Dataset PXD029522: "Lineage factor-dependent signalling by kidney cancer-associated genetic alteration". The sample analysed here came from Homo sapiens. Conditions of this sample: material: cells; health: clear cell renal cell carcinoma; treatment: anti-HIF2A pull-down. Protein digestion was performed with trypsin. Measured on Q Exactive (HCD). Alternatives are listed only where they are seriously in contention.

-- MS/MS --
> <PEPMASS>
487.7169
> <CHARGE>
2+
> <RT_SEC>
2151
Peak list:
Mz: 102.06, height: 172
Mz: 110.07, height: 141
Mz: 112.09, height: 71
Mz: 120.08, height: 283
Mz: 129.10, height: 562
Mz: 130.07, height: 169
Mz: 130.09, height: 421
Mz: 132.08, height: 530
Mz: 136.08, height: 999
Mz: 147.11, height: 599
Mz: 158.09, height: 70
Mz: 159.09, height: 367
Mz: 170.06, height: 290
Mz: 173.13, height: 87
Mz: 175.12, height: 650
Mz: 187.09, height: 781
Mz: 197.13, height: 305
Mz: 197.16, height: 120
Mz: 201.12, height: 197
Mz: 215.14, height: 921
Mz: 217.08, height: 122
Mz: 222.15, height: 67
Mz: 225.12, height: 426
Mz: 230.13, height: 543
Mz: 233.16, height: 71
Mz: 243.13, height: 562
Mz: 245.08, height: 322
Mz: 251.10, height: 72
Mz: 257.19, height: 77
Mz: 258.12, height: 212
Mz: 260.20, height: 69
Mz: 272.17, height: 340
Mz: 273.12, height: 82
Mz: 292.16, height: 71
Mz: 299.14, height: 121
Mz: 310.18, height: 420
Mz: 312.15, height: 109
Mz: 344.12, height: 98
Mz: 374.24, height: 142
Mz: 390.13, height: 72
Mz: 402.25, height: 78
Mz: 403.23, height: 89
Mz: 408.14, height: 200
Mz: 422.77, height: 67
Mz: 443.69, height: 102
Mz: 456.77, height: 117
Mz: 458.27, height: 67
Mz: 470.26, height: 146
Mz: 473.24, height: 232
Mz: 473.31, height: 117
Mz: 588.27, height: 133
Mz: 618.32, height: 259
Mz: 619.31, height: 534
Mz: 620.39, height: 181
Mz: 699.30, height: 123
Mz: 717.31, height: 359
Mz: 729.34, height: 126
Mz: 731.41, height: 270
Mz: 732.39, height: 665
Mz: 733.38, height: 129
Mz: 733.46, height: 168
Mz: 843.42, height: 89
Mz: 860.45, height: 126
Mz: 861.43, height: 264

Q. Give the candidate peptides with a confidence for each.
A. AWEDYYK
P(correct): 99%

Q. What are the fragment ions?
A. E immonium at 102.06; y1-H2O at 129.10; y1-NH3 at 130.09; Y immonium at 136.08; y1 at 147.11; W immonium at 159.09; a2 at 230.13; b2 at 258.12; y2-H2O at 292.16; y2 at 310.18; internal EDY-H2O at 390.13; internal EDY at 408.14; y6-NH3^2+ at 443.69; y3 at 473.24; y4 at 588.27; y5-H2O at 699.30; y5 at 717.31

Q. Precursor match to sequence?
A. The calculated m/z comes out at 487.7164, for an error of +1.1 ppm.

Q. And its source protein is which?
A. Far upstream element-binding protein 3 (FUBP3, Q96I24), residues 519 to 525.

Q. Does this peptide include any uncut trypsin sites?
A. Missed cleavages: none.

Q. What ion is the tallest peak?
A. m/z 136.08 corresponds to Y immonium, i.e. the immonium ion of tyrosine.